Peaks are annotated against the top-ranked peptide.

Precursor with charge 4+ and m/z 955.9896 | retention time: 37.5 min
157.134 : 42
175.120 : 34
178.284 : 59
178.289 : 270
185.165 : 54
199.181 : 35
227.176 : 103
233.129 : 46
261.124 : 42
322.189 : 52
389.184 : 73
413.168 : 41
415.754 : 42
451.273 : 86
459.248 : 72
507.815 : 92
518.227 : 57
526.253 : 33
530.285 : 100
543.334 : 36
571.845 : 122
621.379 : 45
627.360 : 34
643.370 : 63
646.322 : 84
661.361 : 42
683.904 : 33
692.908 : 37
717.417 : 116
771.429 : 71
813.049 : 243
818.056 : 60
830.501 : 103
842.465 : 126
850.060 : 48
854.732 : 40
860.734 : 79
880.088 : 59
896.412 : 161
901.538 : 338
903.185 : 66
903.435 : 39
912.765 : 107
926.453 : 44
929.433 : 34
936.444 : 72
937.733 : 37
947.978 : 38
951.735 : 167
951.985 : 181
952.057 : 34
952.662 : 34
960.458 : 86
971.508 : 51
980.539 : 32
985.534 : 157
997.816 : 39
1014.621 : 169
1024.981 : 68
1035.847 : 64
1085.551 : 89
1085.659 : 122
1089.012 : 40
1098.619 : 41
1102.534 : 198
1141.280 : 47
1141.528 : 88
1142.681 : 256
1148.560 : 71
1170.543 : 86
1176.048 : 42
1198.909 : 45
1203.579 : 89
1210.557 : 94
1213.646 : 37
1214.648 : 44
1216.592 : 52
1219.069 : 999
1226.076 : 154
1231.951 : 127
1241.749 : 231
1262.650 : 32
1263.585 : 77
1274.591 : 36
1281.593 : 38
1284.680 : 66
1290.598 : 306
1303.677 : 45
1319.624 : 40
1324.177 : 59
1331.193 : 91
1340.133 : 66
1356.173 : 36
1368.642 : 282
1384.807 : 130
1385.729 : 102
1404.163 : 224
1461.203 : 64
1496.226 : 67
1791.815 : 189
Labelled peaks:
1219.069,y20(2+)
901.538,b9
1290.598,y21(2+)
1368.642,y23(2+)
1142.681,b12
813.049,y20(3+)
1241.749,b13
1404.163,y24(2+)
1791.815,y15
951.985,precursor-NH3(4+) 13C
1014.621,b10
951.735,precursor-NH3(4+)
896.412,y15(2+)
1384.807,b14
842.465,y7
1085.659,b11
571.845,b12(2+)
717.417,b7
912.765,y23(3+)
227.176,int. IL
830.501,b8
530.285,y4
1210.557,y20-NH3(2+)
507.815,b10(2+)
1085.551,y9
1170.543,y19(2+)
451.273,b9(2+)
960.458,y16(2+)
646.322,int. PYQEK
860.734,y21(3+)
389.184,int. PYQ
936.444,y24(3+)
459.248,y3
771.429,y6
1024.981,y17(2+)
1496.226,y26(2+)
1340.133,y22(2+)
643.370,y5
518.227,int. PYQE
1216.592,y10
322.189,y2
971.508,y8
233.129,int. PY-CO
621.379,b13(2+)
261.124,int. PY
415.754,b8(2+)
413.168,int. PGEE
1089.012,y18(2+)
997.816,y26(3+)
1281.593,y21-H2O(2+)
692.908,b14(2+)
543.334,b11(2+)
199.181,int. IL-CO
175.120,y1
683.904,b14-H2O(2+)
First choice: KTSSLSILAIAGVE[+14.0157]PYQEKPGEEYMNEAQLAHFR [fairly high]
Chemical formula: C170H266N44O54S; Protein match: RNA polymerase-binding transcription factor DksA (dksA, P0ABS3); Protein positions: 8-41; Species: Escherichia coli; Order taken from the database: K1-I7, P20-Y24

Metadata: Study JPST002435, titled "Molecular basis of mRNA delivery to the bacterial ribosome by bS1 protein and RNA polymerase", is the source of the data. The origin of the sample is Escherichia coli. Conditions of this sample: fraction: peptide SEC fraction 6. The sample was digested using trypsin. MS2 spectra: HCD, acquired on Orbitrap Fusion Lumos.